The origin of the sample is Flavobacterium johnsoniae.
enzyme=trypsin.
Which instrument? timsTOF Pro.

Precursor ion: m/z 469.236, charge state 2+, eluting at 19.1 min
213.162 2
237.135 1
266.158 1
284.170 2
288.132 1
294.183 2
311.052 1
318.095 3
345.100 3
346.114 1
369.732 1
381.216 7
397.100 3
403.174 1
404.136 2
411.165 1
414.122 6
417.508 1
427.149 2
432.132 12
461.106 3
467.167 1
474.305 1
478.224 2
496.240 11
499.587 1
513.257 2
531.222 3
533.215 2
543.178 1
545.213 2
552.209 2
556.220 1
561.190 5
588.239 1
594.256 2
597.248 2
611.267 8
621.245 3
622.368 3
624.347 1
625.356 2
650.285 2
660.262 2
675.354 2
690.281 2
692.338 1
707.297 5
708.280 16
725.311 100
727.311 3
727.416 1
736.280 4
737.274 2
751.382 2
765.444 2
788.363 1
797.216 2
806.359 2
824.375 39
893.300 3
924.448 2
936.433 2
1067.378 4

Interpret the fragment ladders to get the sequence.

The precursor ion at m/z 469.236 carries charge 2+, so its neutral mass is 936.457 Da.

y ladder, starting at 19.018 for water plus a proton, read from the C-terminus:
y2 294.183: +275.165 = a gap, perhaps F + K
y3 381.216: +87.033 = S
y4 496.240: +115.024 = D
y5 611.267: +115.027 = D
y6 725.311: +114.044 = N
y7 824.375: +99.064 = V
Subtracting the last y ion from MH+: 113.09 = L/I

Partial sequence: LVNDDS(275.165 Da). Any L could be I.

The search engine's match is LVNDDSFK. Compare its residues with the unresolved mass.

FK weighs 275.163, for the gap of 275.165.
The whole peptide comes to 936.455 Da, against 936.457 measured.

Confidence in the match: 99%
Peak assignments: 213.162 b2; 294.183 y2; 318.095 int DDS; 381.216 y3; 478.224 y4-H2O; 496.240 y4; 611.267 y5; 707.297 y6-H2O; 708.280 y6-NH3; 725.311 y6; 806.359 y7-H2O; 824.375 y7